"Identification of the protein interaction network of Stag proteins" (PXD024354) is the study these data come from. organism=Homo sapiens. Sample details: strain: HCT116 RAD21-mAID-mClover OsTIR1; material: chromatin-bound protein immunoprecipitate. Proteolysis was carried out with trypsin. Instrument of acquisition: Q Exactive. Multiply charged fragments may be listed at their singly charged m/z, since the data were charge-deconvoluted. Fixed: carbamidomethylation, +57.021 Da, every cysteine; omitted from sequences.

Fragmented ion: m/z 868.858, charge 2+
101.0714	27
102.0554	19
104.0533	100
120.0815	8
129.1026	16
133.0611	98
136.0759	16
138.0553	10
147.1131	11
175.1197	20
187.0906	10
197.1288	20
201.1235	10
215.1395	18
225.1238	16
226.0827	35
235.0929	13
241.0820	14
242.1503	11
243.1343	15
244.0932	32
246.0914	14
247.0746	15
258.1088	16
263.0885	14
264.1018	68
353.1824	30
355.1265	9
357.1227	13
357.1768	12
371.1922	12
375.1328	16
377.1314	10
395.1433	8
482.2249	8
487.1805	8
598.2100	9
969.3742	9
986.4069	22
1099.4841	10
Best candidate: ELQENQDEIENMMN [0.99]
Monoisotopic mass: 1735.7029 Da; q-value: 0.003; Order taken from the database: E1-L2, E4-E8, E10-N11
Ions assigned: [(133.0611, "y1"), (264.1018, "y2"), (395.1433, "y3"), (243.1343, "b2"), (371.1922, "b3"), (986.4069, "b8"), (1099.4841, "b9"), (246.0914, "y2-H2O"), (247.0746, "y2-NH3"), (377.1314, "y3-H2O"), (225.1238, "b2-H2O"), (353.1824, "b3-H2O"), (482.2249, "b4-H2O"), (969.3742, "b8-NH3"), (102.0554, "a1"), (215.1395, "a2"), (226.0827, "int(EN-H2O)"), (235.0929, "int(MM-CO)"), (242.1503, "int(LQ)"), (244.0932, "int(EN)"), (258.1088, "int(QE)"), (263.0885, "int(MM)"), (357.1227, "int(ENM-H2O)"), (357.1768, "int(IEN)"), (375.1328, "int(ENM)"), (487.1805, "int(ENQD)"), (101.0714, "Q immonium"), (104.0533, "M immonium")]